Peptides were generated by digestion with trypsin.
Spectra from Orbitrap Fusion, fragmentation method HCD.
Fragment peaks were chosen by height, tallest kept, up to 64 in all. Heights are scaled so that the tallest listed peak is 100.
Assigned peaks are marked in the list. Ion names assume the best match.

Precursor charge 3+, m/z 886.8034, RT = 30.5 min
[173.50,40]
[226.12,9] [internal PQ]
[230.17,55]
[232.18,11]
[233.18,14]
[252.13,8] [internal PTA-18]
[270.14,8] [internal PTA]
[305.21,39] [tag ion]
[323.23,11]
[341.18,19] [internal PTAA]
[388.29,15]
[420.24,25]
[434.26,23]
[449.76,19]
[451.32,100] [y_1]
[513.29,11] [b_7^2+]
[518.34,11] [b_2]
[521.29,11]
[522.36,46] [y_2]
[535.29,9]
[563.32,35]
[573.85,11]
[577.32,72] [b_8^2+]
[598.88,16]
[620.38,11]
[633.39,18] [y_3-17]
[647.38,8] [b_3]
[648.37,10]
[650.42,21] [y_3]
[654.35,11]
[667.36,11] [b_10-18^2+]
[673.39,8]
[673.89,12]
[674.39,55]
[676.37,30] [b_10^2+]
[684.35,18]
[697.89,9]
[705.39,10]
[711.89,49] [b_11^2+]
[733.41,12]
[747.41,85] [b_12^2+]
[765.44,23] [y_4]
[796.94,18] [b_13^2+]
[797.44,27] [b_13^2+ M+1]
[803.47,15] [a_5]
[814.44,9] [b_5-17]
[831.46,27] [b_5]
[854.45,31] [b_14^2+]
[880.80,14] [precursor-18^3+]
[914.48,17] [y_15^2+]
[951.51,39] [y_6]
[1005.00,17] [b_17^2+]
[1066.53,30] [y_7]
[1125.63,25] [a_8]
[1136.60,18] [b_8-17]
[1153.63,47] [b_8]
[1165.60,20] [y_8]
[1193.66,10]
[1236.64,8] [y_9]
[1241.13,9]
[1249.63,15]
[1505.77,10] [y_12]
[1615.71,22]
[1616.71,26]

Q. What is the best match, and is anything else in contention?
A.
- (+304.21)-GREPSPPQPTAAVDGEDQAK(+304.21)	0.99

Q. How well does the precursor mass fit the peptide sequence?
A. Referenced to the computed m/z of 886.8041, the error is -0.8 ppm.

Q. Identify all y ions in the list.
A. y1, y2, y3, y4, y6, y7, y8, y9, y12 and y15.